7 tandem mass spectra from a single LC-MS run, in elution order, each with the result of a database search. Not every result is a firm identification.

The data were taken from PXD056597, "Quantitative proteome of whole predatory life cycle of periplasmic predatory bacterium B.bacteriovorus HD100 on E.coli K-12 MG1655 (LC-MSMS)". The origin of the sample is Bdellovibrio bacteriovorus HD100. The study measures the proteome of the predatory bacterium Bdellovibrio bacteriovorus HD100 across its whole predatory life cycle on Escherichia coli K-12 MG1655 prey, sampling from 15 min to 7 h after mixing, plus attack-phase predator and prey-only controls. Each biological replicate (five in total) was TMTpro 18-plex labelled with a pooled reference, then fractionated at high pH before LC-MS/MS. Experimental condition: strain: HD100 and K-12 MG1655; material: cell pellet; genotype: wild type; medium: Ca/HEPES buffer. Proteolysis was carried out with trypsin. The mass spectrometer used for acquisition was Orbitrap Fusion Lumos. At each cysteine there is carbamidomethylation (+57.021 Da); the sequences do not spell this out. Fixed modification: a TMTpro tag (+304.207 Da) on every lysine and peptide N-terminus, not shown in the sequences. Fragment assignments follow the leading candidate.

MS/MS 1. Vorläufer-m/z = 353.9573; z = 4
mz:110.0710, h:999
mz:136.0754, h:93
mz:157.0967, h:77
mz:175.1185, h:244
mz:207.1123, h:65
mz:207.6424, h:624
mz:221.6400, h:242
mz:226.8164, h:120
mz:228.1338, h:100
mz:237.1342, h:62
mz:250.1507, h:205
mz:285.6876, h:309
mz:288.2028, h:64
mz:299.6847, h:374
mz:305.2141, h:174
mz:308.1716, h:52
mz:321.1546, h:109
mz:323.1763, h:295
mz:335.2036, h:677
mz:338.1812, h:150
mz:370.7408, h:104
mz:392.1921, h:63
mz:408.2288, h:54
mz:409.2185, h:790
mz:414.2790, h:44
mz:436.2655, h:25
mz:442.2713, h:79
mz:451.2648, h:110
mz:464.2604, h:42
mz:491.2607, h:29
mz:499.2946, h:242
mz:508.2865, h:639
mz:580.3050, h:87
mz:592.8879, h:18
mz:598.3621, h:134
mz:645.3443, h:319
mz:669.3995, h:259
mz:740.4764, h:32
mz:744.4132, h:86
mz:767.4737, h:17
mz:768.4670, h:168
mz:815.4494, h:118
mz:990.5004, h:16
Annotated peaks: y1 +R = 175.1185 | y2 +Y = 338.1812 | y3 +A = 409.2185 | y4 +V = 508.2865 | y5 +H = 645.3443 | y5²⁺ = 323.1763 | y6 +V = 744.4132 | y7 +A = 815.4494 | y7²⁺ = 408.2288 | b1 +H = 442.2713 | b1²⁺ = 221.6400 | b2 +G = 499.2946 | b2²⁺ = 250.1507 | b3 +V = 598.3621 | b3²⁺ = 299.6847 | b4 +A = 669.3995 | b4²⁺ = 335.2036 | b5 +V = 768.4670 | y2-NH3 = 321.1546 | y3-NH3 = 392.1921 | y4-NH3 = 491.2607 | a1 = 414.2790 | a5 = 740.4764 | int GV = 157.0967 | int GVA = 228.1338 | int VH = 237.1342 | int AVH = 308.1716 | imm(H) = 110.0710 | imm(Y) = 136.0754 | intact tag = 305.2141
Peptide call: HGVAVHVAYR
Reliability: almost certain, 99%

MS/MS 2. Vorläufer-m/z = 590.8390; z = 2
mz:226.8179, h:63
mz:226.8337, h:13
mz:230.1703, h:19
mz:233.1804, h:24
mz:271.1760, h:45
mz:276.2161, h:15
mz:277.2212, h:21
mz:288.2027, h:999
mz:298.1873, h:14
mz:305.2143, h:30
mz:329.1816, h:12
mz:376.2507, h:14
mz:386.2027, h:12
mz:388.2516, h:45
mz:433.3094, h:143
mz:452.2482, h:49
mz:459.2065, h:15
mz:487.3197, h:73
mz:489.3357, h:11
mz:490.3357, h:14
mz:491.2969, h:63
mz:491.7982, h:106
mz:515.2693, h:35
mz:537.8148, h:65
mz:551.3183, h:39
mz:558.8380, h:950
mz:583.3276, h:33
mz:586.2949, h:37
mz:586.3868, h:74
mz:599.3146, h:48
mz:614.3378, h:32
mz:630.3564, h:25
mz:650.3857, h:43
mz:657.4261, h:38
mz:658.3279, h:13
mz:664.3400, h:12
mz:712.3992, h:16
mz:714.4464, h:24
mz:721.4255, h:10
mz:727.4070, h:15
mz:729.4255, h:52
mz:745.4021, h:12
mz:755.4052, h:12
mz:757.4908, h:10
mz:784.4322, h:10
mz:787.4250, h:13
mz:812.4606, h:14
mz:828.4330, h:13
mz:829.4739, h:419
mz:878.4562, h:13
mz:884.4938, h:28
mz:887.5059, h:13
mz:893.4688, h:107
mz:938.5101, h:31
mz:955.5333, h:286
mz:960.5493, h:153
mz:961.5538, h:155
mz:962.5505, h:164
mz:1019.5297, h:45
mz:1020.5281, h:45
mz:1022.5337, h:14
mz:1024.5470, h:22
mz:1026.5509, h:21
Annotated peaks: y2 +LR = 288.2027 | y6 = 630.3564 | y7 +V = 729.4255 | b1 +M(ox) = 452.2482 | b2 +V = 551.3183 | b3 +V = 650.3857 | b4 +A = 721.4255 | b6 +GD = 893.4688 | y2-NH3 = 271.1760 | y3-NH3 = 386.2027 | y7-NH3 = 712.3992 | b2-CH4SO = 487.3197 | b3-CH4SO = 586.3868 | b4-CH4SO = 657.4261 | b5-CH4SO = 714.4464 | b6-CH4SO = 829.4739 | p-CH4SO²⁺ = 558.8380 | intact tag = 305.2143
Peptide call: M(ox)VVAGDLR
Reliability: almost certain, 98%

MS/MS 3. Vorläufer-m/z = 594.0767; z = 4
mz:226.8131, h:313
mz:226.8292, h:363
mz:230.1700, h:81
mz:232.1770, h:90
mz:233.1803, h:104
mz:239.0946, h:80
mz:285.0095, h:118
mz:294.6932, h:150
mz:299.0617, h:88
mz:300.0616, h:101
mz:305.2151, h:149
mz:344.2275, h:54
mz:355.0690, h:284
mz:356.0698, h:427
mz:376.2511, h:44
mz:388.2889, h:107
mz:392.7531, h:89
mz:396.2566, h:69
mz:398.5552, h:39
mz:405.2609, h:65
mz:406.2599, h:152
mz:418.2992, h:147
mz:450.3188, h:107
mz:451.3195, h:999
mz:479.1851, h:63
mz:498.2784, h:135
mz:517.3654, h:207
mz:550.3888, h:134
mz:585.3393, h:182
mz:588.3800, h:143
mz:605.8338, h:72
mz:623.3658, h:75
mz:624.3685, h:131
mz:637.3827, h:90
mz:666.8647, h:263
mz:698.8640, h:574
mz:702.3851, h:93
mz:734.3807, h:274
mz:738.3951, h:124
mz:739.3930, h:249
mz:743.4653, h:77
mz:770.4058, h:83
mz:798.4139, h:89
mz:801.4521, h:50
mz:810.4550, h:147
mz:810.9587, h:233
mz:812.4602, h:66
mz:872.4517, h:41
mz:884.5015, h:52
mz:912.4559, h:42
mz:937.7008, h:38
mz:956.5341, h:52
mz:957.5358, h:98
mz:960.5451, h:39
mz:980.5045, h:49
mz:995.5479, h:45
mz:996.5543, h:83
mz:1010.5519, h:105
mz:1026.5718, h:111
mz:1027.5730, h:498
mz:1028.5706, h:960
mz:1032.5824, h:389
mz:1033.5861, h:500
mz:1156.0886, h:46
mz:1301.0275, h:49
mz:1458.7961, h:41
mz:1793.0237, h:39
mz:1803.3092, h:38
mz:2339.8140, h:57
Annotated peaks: y1 +K = 451.3195 | y2 +V = 550.3888 | b1 +A = 376.2511 | b8²⁺ = 605.8338 | b10²⁺ +AD = 698.8640 | b11²⁺ +A = 734.3807 | b13²⁺ +AG = 798.4139 | b15²⁺ +NN = 912.4559 | y7-NH3 = 960.5451 | intact tag = 305.2151
Peptide call: AGRPM(ox)IYTADAAGNNVK
Reliability: highly likely, 90%

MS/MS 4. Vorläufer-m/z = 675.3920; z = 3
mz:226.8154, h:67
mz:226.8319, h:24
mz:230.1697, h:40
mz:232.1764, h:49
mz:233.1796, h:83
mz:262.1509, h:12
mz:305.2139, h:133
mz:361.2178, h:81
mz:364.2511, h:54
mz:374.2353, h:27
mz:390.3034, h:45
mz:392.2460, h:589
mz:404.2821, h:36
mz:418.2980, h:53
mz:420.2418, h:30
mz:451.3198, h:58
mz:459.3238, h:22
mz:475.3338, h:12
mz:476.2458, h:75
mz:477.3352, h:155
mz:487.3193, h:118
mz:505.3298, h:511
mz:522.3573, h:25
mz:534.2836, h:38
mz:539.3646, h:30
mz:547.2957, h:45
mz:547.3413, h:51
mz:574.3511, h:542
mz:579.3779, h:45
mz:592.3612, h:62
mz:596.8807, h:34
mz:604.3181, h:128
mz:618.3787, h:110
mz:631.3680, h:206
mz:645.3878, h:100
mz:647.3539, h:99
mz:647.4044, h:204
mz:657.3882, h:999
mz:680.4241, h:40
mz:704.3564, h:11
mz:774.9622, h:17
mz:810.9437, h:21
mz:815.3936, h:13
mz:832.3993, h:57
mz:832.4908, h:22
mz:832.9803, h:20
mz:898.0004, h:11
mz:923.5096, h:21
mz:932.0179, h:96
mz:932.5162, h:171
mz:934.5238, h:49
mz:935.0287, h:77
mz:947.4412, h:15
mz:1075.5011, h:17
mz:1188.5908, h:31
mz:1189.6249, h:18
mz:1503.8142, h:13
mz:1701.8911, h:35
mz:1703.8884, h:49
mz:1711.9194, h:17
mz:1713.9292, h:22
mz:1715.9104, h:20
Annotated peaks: y2 +SR = 262.1509 | y3 +V = 361.2178 | y4 +D = 476.2458 | y6 +ID = 704.3564 | y8 +DQ = 947.4412 | y9 +Q = 1075.5011 | y10 +L = 1188.5908 | y11²⁺ +K = 810.9437 | b1 +V = 404.2821 | b3²⁺ +KL = 475.3338 | b4²⁺ +Q = 539.3646 | b5²⁺ +D = 596.8807 | b8²⁺ +QID = 774.9622 | b9²⁺ +D = 832.4908 | y7-NH3 = 815.3936 | intact tag = 305.2139
Peptide call: VKLQDQIDDVSR
Reliability: highly likely, 90%

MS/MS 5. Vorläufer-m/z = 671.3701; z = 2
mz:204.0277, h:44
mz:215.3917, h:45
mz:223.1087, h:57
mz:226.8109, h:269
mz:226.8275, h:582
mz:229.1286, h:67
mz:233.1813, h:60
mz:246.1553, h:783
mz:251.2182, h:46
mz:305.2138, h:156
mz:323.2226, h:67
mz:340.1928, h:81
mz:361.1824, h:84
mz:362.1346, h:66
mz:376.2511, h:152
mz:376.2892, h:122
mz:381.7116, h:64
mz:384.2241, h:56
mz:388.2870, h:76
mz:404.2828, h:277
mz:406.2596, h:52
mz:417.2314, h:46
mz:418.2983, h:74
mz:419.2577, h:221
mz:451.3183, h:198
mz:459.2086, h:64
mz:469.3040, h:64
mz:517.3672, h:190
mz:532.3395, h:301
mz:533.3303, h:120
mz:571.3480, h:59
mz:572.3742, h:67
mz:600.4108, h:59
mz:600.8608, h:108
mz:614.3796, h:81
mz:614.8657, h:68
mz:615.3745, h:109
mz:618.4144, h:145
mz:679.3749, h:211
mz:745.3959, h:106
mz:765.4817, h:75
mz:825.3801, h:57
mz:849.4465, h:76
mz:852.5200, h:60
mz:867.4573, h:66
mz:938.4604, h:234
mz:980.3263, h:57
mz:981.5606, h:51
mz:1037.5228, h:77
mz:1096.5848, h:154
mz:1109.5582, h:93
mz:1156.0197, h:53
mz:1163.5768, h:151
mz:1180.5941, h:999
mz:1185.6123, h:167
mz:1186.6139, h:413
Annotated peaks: y2 +AR = 246.1553 | y3 +D = 361.1824 | y7 = 825.3801 | y8 +I = 938.4604 | b1 +V = 404.2828 | b2 +I = 517.3672 | b3 +T = 618.4144 | b4 +F = 765.4817 | b5 +S = 852.5200 | b6 +E = 981.5606 | b7 +D = 1096.5848 | y2-NH3 = 229.1286 | b3-H2O = 600.4108 | a1 = 376.2892 | intact tag = 305.2138
Peptide call: VITFSEDAR
Reliability: about even, 50%
Lower-ranked matches: VLTFSEDAR - about even, 50%

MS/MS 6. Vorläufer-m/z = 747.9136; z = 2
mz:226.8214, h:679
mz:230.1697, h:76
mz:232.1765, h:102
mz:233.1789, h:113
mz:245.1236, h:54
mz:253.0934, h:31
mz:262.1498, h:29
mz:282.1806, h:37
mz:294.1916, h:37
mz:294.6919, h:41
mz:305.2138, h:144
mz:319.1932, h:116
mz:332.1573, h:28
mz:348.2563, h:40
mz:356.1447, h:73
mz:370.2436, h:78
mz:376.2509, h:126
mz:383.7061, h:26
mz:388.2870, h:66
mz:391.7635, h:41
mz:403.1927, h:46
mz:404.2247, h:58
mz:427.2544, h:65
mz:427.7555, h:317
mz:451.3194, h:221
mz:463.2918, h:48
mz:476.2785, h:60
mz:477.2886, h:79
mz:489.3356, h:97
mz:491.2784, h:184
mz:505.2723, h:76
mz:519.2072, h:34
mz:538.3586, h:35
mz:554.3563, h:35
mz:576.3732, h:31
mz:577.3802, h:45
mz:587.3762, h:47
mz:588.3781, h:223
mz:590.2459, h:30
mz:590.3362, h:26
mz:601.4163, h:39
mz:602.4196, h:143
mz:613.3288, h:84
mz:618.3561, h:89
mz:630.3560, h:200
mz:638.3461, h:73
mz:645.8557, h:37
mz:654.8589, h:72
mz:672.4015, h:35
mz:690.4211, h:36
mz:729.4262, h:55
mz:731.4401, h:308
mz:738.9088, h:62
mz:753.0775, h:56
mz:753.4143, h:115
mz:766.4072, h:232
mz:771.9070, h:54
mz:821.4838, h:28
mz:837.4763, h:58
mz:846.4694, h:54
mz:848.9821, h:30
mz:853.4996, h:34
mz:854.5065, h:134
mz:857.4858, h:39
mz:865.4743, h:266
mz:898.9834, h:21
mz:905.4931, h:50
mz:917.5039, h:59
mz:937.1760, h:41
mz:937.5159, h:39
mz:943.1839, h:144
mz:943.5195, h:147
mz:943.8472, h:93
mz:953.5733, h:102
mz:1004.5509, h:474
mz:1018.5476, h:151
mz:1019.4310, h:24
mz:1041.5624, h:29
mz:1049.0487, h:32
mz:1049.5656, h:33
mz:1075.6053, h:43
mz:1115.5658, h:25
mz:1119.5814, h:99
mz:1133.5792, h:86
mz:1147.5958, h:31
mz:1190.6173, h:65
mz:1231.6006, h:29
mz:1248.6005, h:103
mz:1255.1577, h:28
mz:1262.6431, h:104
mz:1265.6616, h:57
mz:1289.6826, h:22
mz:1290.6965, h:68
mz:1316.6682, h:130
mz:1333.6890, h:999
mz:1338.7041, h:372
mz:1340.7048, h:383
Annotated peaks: y2 +SR = 262.1498 | y6 = 630.3560 | y7 +V = 729.4262 | y8 +Q = 857.4858 | y9 +F = 1004.5509 | y10 +D = 1119.5814 | b1 +A = 376.2509 | b2 +D = 491.2784 | b3 +F = 638.3461 | b4 +Q = 766.4072 | b5 +V = 865.4743 | b7 +PI = 1075.6053 | y2-NH3 = 245.1236 | y3-NH3 = 332.1573 | y4-NH3 = 403.1927 | y6-NH3 = 613.3288 | a1 = 348.2563 | a5 = 837.4763 | p-H2O²⁺ = 738.9088 | int PIA = 282.1806 | intact tag = 305.2138
Peptide call: ADFQVPIASSR
Reliability: almost certain, 99%
Probably co-isolated: ALIHDVPEEYAIHK (3+), giving y1 = 451.3194 | b2 = 489.3356 | y2 = 588.3781 | b3 = 602.4196 | b5 = 854.5065 | b6 = 953.5733 | y8 = 1290.6965

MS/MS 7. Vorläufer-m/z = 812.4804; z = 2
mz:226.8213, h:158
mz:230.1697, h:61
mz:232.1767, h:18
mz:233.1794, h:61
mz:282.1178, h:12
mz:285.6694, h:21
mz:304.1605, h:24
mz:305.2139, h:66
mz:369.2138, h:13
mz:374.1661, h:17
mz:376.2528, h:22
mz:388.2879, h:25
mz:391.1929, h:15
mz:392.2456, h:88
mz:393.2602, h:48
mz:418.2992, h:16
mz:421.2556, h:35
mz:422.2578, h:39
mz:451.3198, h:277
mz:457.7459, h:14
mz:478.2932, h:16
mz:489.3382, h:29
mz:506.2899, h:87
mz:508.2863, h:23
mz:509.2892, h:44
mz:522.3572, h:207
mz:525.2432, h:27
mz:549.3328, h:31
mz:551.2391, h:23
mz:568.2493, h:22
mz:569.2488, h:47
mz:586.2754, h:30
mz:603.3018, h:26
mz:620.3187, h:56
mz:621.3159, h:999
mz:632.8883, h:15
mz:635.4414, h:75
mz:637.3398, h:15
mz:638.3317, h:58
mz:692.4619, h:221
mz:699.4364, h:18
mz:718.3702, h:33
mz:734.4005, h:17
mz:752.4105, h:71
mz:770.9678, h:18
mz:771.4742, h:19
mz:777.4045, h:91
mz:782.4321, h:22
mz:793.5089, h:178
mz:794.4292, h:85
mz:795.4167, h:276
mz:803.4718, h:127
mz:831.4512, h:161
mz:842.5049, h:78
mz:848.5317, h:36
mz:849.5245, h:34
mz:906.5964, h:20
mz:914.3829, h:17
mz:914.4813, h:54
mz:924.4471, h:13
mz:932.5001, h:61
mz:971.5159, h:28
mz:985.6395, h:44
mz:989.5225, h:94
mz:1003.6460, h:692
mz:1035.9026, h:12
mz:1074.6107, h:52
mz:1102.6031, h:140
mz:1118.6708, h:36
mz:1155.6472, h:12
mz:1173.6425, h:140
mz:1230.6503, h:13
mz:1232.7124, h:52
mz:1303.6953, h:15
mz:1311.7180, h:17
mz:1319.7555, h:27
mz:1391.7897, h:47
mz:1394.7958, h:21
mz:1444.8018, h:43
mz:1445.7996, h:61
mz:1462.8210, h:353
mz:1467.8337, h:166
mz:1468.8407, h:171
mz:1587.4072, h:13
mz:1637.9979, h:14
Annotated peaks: y1 +K = 451.3198 | y2 +A = 522.3572 | y3 +L = 635.4414 | y4 +G = 692.4619 | y5 +T = 793.5089 | y6 +L = 906.5964 | y7 +P = 1003.6460 | y8 +D = 1118.6708 | y9 +N = 1232.7124 | b1 +S = 392.2456 | b2 +N = 506.2899 | b3 +D = 621.3159 | b4 +P = 718.3702 | b5 +L = 831.4512 | b6 +T = 932.5001 | b7 +G = 989.5225 | b8 +L = 1102.6031 | b9 +A = 1173.6425 | y7-H2O = 985.6395 | b3-H2O = 603.3018 | b6-H2O = 914.4813 | b7-H2O = 971.5159 | a2 = 478.2932 | a8 = 1074.6107 | p-H2O²⁺ = 803.4718 | int PLTG = 369.2138 | intact tag = 305.2139
Peptide call: SNDPLTGLAK
Reliability: almost certain, 99%